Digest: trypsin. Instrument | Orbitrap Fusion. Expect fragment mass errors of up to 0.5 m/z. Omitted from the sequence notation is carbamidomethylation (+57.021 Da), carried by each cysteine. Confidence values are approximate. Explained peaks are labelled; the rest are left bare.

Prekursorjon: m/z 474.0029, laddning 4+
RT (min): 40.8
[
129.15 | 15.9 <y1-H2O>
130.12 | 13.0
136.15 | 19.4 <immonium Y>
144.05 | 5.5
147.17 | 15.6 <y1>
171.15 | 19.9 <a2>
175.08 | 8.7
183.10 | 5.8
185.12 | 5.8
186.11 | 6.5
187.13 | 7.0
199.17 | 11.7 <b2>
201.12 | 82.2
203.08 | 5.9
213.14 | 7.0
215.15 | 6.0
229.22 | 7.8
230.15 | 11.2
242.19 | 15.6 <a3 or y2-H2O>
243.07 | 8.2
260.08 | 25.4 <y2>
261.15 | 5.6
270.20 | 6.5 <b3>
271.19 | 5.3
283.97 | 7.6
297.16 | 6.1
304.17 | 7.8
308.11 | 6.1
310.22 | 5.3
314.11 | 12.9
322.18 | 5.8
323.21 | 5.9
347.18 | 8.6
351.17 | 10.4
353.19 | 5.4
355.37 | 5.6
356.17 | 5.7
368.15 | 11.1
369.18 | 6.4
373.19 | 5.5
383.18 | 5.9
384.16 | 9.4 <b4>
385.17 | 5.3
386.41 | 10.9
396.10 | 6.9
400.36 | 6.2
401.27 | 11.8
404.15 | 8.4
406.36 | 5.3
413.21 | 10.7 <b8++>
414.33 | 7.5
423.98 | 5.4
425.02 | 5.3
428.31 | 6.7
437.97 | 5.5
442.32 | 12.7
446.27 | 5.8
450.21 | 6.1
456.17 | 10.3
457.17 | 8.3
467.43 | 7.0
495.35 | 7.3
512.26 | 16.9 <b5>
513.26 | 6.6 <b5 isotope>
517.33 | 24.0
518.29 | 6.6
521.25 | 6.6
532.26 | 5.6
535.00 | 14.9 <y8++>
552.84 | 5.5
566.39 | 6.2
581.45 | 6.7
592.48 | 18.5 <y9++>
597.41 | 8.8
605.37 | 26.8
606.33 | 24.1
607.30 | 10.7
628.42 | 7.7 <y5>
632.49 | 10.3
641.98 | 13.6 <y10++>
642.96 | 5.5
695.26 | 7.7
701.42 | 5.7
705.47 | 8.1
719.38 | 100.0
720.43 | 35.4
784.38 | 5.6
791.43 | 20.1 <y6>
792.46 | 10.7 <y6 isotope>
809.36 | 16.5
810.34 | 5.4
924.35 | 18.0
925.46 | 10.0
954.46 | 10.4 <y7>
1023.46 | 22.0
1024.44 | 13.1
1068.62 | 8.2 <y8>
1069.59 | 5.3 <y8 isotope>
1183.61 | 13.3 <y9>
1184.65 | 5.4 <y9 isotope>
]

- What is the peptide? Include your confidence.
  {"VVANQVVDNYYRPDLK": 0.99}

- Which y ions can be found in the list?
  y1, y2, y5, y6, y7, y8, y9 and y10.

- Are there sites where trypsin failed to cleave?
  No.

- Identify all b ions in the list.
  b2, b3, b4, b5 and b8.